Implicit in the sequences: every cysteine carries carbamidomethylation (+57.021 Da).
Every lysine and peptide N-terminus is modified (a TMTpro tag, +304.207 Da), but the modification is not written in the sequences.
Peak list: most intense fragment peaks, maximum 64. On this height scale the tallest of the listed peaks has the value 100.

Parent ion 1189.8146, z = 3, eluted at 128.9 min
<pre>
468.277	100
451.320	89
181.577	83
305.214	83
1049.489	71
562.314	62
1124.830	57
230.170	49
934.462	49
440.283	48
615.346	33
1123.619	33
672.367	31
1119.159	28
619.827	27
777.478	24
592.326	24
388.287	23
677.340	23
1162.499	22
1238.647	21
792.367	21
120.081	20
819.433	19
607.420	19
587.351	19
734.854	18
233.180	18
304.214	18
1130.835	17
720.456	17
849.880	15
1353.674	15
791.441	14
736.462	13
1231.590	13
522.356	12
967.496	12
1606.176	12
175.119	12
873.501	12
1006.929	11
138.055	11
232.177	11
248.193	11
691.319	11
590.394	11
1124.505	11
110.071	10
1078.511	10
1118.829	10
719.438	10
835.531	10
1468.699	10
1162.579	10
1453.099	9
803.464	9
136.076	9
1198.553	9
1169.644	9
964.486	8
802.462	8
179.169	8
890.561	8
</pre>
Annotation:
  451.320 y1 +K
  607.420 y2 +R
  304.214 y2^2+
  736.462 y3 +E
  835.531 y4 +V
  1123.619 y6 +CQ
  562.314 y6^2+
  1238.647 y7 +D
  619.827 y7^2+
  1353.674 y8 +D
  677.340 y8^2+
  1468.699 y9 +D
  734.854 y9^2+
  792.367 y10^2+ +D
  849.880 y11^2+ +D
  468.277 b1 +Y
  615.346 b2 +F
  672.367 b3 +G
  819.433 b4 +F
  934.462 b5 +D
  1049.489 b6 +D
  1162.579 b7 +L
  590.394 y2-NH3
  719.438 y3-NH3
  1231.590 b8-H3PO4
  440.283 a1
  587.351 a2
  791.441 a4
  120.081 imm(F)
  136.076 imm(Y)
  305.214 whole tag
Candidates:
- YFGFDDLS[+79.9663]ES[+79.9663]EDDDDDDCQVERK - 0.99
Chemical formula: C131[13C]14H215N31[15N]4O63P2S
Calculated monoisotopic mass: 3566.4243 Da
Precursor error: -0.7 ppm
Matched intensity: 61%
Cleavages seen: 17 of 22
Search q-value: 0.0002
Source protein: Wings apart-like protein homolog (Wapl, Q65Z40)
Residues: 461-483
Taxon: Mus musculus
Precursor neutral mass: 3566.422 Da

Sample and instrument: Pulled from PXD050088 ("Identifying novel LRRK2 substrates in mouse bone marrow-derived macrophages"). The sample comes from Mus musculus. Conditions of this sample: material: bone marrow-derived macrophages. The digestion used trypsin. Data were collected with HCD fragmentation on Orbitrap Eclipse.